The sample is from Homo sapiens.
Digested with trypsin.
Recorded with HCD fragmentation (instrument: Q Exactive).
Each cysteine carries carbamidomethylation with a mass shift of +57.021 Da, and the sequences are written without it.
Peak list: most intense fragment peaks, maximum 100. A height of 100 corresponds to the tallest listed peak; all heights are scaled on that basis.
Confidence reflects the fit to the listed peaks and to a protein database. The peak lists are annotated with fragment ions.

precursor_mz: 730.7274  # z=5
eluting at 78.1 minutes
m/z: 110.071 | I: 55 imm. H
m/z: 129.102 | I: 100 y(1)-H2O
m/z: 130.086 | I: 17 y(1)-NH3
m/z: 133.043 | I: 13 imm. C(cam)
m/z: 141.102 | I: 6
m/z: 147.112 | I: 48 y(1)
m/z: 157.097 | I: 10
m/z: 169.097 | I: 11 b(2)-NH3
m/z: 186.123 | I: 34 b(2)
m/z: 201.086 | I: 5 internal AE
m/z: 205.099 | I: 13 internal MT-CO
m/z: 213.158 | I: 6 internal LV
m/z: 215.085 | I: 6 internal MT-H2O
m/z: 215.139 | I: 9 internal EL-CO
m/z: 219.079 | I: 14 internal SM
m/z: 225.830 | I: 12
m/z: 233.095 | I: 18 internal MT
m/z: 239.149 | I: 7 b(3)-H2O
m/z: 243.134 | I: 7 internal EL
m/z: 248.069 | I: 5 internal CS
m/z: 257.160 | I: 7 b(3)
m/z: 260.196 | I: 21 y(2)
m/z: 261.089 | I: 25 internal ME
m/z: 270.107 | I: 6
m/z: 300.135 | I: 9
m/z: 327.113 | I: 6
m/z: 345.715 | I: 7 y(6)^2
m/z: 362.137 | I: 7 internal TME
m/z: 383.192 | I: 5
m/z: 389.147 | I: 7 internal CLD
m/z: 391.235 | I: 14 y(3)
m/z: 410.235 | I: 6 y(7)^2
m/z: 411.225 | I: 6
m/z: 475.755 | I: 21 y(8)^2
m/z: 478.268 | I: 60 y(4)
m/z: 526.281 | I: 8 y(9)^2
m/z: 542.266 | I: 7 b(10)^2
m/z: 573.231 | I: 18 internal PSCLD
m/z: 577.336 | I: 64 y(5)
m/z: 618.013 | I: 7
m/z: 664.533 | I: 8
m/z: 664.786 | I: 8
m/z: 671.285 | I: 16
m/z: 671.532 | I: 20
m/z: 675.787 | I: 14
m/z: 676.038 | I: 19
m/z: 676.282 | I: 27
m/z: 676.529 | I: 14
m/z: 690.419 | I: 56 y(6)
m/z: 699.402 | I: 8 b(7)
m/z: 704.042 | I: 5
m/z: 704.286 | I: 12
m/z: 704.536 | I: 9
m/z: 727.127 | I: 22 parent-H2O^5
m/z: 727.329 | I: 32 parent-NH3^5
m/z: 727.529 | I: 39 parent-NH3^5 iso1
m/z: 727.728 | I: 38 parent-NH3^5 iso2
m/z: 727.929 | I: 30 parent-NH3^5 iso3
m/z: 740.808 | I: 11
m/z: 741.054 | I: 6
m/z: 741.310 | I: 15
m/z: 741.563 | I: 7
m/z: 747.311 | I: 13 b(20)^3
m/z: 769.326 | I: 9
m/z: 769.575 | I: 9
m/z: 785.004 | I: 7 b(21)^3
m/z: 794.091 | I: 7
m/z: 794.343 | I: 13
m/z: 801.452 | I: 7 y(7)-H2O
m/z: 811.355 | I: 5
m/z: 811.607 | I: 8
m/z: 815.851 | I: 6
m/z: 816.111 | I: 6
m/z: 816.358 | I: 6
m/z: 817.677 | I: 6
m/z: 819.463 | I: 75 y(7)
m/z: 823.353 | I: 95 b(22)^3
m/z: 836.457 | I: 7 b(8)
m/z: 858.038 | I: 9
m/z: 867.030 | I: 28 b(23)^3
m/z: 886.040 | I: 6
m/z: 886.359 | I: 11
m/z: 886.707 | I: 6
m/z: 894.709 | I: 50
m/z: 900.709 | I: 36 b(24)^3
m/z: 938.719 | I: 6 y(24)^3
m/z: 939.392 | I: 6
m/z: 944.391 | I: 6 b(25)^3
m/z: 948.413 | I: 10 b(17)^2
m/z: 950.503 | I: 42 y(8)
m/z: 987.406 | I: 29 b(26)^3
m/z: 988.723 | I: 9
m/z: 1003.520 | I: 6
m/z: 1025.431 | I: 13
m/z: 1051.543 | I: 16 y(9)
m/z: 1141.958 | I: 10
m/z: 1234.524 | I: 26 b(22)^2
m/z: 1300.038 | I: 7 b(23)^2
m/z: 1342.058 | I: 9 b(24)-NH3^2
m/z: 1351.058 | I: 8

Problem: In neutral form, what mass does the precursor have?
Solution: First m/z − 1.00728, then × 5: 3648.601 Da.

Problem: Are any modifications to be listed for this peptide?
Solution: No, none.

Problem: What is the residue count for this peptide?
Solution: 32 residues long.

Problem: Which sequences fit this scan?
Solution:
1) GKAESLIHCSQCENSGHPSCLDMTMELVSMIK	near certain, 99%

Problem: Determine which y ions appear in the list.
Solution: y1, y2, y3, y4, y5, y6, y7, y8, y9 and y24.